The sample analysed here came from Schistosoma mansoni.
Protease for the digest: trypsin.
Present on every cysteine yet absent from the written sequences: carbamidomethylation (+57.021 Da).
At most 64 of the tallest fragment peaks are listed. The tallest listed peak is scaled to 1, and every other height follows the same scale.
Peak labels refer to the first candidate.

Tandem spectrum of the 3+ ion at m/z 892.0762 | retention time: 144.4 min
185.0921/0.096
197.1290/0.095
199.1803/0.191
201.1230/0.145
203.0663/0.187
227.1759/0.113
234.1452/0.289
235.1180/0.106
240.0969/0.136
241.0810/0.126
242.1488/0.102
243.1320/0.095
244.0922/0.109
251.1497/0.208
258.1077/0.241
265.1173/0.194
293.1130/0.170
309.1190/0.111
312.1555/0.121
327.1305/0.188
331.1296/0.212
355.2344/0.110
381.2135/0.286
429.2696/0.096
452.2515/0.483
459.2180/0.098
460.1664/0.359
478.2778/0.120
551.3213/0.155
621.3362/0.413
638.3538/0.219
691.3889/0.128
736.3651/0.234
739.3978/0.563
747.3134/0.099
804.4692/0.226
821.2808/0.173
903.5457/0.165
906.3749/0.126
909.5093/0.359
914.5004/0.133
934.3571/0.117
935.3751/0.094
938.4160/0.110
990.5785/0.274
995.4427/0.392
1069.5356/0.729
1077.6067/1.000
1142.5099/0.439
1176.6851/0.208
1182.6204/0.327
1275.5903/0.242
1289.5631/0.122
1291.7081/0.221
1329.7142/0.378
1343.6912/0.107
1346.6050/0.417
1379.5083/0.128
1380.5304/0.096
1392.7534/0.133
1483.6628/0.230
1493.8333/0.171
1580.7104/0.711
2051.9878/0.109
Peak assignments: 203.07 (b2), 234.15 (y2), 331.13 (b3), 381.21 (y3), 452.25 (y4), 460.17 (b4), 551.32 (y5), 638.35 (y6), 739.40 (y7), 909.51 (y9), 1069.54 (y10), 1182.62 (y11), 1379.51 (b12), 2051.99 (y19-CH4SO)
Candidate peptides:
  SDQEVGM[Oxidation]YSHDNIICGITSVAFSK 99%
Calculated monoisotopic mass: 2673.2051 Da | Error: +0.6 ppm | Matched intensity: 30% | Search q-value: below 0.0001 | From protein: Guanine nucleotide-binding protein subunit beta (G4VA12) | Position in protein: 257-280 | Species: Schistosoma mansoni | Measured neutral mass: 2673.207 Da | Order taken from the database: S1-D2, V5-N12, G16-I17, S23-K24